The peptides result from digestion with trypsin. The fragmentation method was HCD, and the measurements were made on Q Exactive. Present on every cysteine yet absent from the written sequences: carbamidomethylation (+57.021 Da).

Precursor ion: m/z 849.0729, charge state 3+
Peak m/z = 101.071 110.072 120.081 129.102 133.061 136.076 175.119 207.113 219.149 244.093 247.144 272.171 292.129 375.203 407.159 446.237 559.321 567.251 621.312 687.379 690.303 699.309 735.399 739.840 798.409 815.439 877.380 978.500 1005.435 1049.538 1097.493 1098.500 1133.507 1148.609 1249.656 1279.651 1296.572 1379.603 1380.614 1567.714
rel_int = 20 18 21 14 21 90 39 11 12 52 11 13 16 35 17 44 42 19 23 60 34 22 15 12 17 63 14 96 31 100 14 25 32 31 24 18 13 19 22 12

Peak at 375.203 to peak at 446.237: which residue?
Between the peaks lies a gap of 71.034, matching alanine (A), for which the residue mass is 71.037.

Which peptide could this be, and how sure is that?
DQYYGHLQQYTVAYQQLAAER
Assignment confidence: 99%
Runners-up: -

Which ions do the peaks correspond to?
imm Q: 101.071
imm H: 110.072
imm Y: 136.076
y1: 175.119
b2: 244.093
internal-QY: 292.129
y3: 375.203
b3: 407.159
y4: 446.237
y5: 559.321
b9 2+: 567.251
y6: 687.379
b11-H2O 2+: 690.303
b11 2+: 699.309
b12-H2O 2+: 739.840
y7-NH3: 798.409
y7: 815.439
b7: 877.380
y8: 978.500
b8: 1005.435
y9: 1049.538
b9: 1133.507
y10: 1148.609
y11: 1249.656
b10: 1296.572
b11-H2O: 1379.603
b11-H2O isotope: 1380.614
b13: 1567.714

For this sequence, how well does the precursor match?
The theoretical value, m/z 849.0751, yields a relative error of -2.5 ppm.